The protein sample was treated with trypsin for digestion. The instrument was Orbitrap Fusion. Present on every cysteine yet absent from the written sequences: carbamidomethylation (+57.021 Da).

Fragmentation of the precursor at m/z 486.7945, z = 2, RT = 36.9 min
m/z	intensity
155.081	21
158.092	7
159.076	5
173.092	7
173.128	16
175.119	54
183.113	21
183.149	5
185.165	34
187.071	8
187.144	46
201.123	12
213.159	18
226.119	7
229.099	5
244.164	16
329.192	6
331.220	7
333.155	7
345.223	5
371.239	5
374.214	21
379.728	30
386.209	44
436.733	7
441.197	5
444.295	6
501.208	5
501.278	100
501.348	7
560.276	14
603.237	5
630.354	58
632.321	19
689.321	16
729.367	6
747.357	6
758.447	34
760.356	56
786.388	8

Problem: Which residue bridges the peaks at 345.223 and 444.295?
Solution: Observed 99.072, residue mass 99.068, matched to valine (V).

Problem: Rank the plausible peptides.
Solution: TLKGEVVAR
Probability correct: 99%
Runners-up: none

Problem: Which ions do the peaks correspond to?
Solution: 158.09 = y1-NH3, 175.12 = y1, 187.14 = a2, 345.22 = y3, 379.73 = y7++, 444.30 = y4, 630.35 = y6, 758.45 = y7